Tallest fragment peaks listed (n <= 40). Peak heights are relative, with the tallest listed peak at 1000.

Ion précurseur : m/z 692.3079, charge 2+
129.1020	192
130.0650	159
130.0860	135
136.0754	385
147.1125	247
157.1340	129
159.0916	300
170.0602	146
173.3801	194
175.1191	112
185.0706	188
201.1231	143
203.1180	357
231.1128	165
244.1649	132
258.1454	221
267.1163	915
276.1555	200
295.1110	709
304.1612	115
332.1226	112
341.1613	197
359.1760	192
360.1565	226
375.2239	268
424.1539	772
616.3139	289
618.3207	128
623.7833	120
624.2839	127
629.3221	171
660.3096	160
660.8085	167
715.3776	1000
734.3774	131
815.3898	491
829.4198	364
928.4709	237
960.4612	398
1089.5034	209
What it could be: {"M[+15.9949]FEMNPGWVEK": 0.99}
Mods: oxidation on M1
Formula: C62H90N14O18S2
Error: +1.0 ppm
Intensity explained: 64%
Bond coverage: 8 of 10
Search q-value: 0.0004
Ion assignments: 147.1125 [y1]; 276.1555 [y2]; 375.2239 [y3]; 618.3207 [y5]; 715.3776 [y6]; 829.4198 [y7]; 960.4612 [y8]; 1089.5034 [y9]; 295.1110 [b2]; 424.1539 [b3]; 129.1020 [y1-H2O]; 130.0860 [y1-NH3]; 258.1454 [y2-H2O]; 231.1128 [b2-CH4SO]; 360.1565 [b3-CH4SO]; 267.1163 [a2]; 660.3096 [p-CH4SO(2+)]; 341.1613 [int(PGW)]; 159.0916 [W immonium]; 660.8085 [p-CH4SO(2+) M+1]

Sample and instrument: The protease here was trypsin. Acquired on LTQ Orbitrap Velos with HCD.